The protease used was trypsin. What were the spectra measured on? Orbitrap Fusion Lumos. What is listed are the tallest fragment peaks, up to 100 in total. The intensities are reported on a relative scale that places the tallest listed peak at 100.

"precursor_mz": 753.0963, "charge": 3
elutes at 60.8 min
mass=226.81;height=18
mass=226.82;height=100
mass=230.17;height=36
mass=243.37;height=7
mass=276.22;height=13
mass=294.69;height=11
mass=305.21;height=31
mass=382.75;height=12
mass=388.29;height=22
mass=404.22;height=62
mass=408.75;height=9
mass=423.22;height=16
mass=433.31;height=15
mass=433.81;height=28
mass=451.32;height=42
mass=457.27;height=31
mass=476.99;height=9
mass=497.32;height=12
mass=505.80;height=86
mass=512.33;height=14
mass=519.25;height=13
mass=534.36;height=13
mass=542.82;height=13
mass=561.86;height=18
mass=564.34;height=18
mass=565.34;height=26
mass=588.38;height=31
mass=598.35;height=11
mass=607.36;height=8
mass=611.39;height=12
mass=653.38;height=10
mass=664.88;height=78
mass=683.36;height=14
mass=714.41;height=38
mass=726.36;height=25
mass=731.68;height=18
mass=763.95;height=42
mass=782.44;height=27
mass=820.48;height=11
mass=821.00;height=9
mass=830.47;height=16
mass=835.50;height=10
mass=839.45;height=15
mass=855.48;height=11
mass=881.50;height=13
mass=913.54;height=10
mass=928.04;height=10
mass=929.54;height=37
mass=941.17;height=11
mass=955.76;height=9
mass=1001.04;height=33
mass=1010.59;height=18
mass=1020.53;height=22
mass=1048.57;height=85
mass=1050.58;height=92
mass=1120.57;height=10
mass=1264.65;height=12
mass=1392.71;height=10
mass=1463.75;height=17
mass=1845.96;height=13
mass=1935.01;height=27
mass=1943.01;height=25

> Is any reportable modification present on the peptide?
Yes. Modification list: a TMTpro tag on the N-terminus and a TMTpro tag on K2.

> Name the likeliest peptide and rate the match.
* (tmtpro)-GK(tmtpro)AQGYDVVIVDTAGR, 99%

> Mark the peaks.
ion	m/z
y4	404.22
y5	519.25
y8	830.47
y9	929.54
y12	1264.65
y13	1392.71
y14	1463.75
b4^2+	497.32
b6^2+	607.36
b7^2+	664.88
b8^2+	714.41
b9^2+	763.95
b10^2+	820.48
b6-H2O^2+	598.35
intact tag	305.21
Probable co-eluting peptide: (tmtpro)-TYGGVVLNK(tmtpro)EESDPPIDHK(tmtpro) (4+, m/z 753.42): y1 451.32, y2 588.38, b4 683.36, b5 782.44, b6 881.50, y5 913.54, y6 1010.59